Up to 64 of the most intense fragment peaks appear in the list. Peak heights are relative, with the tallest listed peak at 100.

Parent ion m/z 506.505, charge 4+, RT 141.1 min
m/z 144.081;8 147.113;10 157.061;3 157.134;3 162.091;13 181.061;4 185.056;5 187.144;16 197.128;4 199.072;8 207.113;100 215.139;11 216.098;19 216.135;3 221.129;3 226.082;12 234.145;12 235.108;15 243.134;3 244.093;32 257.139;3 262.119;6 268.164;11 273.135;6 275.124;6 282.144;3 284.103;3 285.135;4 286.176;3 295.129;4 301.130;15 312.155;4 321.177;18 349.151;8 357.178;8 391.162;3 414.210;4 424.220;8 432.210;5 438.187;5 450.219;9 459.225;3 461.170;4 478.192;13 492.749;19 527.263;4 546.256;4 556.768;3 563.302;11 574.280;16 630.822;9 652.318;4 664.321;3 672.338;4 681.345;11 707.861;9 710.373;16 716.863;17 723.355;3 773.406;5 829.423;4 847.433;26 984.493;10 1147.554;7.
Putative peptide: SFNEIATLYHHFLESSK (confident)
PTMs: none
Calculated mass: 2021.9847 Da
Explained intensity: 86%
Backbone bonds with an ion: 15 of 16
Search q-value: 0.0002
Protein's organism: Caenorhabditis elegans
Observed mass: 2021.991 Da
Annotation: 147.113: y1, 187.144: internal TL-CO, 197.128: internal TL-H2O, 207.113: a2, 215.139: internal TL, 216.098: internal NE-CO, 216.135: y2-H2O, 226.082: internal NE-H2O, 234.145: y2, 235.108: b2, 243.134: internal EI, 244.093: internal NE, 257.139: internal HF-CO, 262.119: internal FN, 268.164: internal IAT-H2O, 273.135: internal YH-CO, 275.124: internal HH, 285.135: internal HF, 286.176: internal IAT, 301.130: internal YH, 321.177: y3, 349.151: b3, 357.178: internal NEI, 391.162: internal FNE, 424.220: y7++, 432.210: y4-H2O, 438.187: internal YHH, 450.219: y4, 461.170: b4-NH3, 478.192: b4, 492.749: y8++, 527.263: internal HFLE, 563.302: y5, 574.280: y9++, 630.822: y10++, 672.338: y11-H2O++, 681.345: y11++, 707.861: y12-H2O++, 710.373: y6, 716.863: y12++, 773.406: y13++, 829.423: y7-H2O, 847.433: y7, 984.493: y8, 1147.554: y9

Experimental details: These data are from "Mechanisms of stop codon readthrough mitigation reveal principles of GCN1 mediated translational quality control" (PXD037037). Species in the dataset: Caenorhabditis elegans and Homo sapiens. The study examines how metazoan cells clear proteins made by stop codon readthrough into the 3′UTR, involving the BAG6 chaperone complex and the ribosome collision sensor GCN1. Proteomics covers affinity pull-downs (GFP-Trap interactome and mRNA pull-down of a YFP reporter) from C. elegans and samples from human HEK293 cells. The protease here was trypsin. How were the spectra acquired? On Q Exactive HF, using HCD.